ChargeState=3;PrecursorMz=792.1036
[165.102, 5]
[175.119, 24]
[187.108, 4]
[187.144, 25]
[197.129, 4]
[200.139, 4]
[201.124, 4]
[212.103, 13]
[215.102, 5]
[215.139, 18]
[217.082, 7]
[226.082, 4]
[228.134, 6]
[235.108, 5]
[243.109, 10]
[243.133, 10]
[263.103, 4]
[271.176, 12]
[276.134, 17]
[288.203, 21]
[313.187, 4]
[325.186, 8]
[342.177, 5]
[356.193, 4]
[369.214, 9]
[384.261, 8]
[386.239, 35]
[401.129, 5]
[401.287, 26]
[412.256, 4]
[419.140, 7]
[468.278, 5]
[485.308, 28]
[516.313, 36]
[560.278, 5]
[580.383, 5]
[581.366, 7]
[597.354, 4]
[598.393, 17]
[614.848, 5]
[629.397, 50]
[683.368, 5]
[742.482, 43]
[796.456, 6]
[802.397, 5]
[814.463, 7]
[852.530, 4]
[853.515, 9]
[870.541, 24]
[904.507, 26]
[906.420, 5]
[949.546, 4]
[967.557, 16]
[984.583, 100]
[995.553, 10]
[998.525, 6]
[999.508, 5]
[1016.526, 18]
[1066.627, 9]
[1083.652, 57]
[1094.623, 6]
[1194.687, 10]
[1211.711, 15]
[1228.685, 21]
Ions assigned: 175.119 (y1), 288.203 (y2), 401.287 (y3), 516.313 (y4), 629.397 (y5), 742.482 (y6), 870.541 (y7), 984.583 (y8), 1083.652 (y9), 1211.711 (y10), 215.139 (b2), 386.239 (b3), 485.308 (b4), 598.393 (b5), 814.463 (b7), 1016.526 (b9), 271.176 (y2-NH3), 384.261 (y3-NH3), 852.530 (y7-H2O), 853.515 (y7-NH3), 967.557 (y8-NH3), 1066.627 (y9-NH3), 1194.687 (y10-NH3), 597.354 (y10-H2O 2+), 197.129 (b2-H2O), 369.214 (b3-NH3), 468.278 (b4-NH3), 580.383 (b5-H2O), 581.366 (b5-NH3), 796.456 (b7-H2O), 999.508 (b9-NH3), 187.144 (a2), 200.139 (int QV-CO), 201.124 (int LS), 217.082 (int SE), 228.134 (int QV), 235.108 (int DF-CO), 243.109 (int NQ), 263.103 (int DF), 276.134 (int FQ), 342.177 (int QVN), 356.193 (int NQL), 419.140 (int SESD)
Potential peptides:
1) TIK[Carbamyl]VLSESDFQVNQLLDILR | fairly high, 90%
Calculated mass: 2373.2904 Da
Intensity explained: 82%
Bond coverage: 16 of 19
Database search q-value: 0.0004

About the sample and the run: Peptides were produced with trypsin as the protease. Measured on Q Exactive HF (HCD).